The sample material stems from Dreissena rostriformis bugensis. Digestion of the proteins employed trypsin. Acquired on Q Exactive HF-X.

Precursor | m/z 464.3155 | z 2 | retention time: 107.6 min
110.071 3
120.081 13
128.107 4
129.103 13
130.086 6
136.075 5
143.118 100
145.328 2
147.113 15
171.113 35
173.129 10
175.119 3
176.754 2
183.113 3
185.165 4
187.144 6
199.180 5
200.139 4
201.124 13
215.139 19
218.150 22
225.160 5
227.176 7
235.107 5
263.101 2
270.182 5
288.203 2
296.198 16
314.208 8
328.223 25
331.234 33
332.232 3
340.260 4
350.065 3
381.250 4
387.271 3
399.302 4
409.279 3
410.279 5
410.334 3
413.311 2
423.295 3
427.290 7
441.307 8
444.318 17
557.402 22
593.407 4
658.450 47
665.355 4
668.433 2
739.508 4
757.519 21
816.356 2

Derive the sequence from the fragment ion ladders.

For precursor m/z 464.3155 and charge 2+: neutral mass 926.616 Da.

y series | from C-terminus | start H2O + H+ (19.018):
y1 147.113: +128.095 = K
y2 218.150: +71.037 = A
y3 331.234: +113.084 = L/I
y4 444.318: +113.084 = L/I
y5 557.402: +113.084 = L/I
y6 658.450: +101.048 = T
y7 757.519: +99.069 = V
From the final y ion to the whole peptide (MH+): 170.10 = a gap that could be A + V, or G + L/I

From a start of one proton (1.007), the b ions read from the N-terminal end:
b2 171.113: +170.106 = a gap that could be A + V, or G + L/I
b3 270.182: +99.069 = V

That gives (170.106 Da)VTLLLAK; these steps do not settle the rest. Any L could be I.

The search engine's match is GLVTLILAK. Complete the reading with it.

- GL: calculated 170.106, observed 170.106
Total: 926.616 Da calculated, 926.616 Da from the precursor.

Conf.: 0.99
Annotated peaks:
| m/z | ion |
|---|---|
| 129.103 | y1-H2O |
| 130.086 | y1-NH3 |
| 143.118 | a2 |
| 147.113 | y1 |
| 171.113 | b2 |
| 187.144 | internal TL-CO |
| 199.180 | internal LI-CO |
| 200.139 | y2-H2O |
| 201.124 | y2-NH3 |
| 215.139 | internal TL |
| 218.150 | y2 |
| 227.176 | internal LI |
| 270.182 | b3 |
| 314.208 | y3-NH3 |
| 328.223 | internal TLI |
| 331.234 | y3 |
| 340.260 | internal LIL |
| 427.290 | y4-NH3 |
| 441.307 | internal TLIL |
| 444.318 | y4 |
| 557.402 | y5 |
| 658.450 | y6 |
| 739.508 | y7-H2O |
| 757.519 | y7 |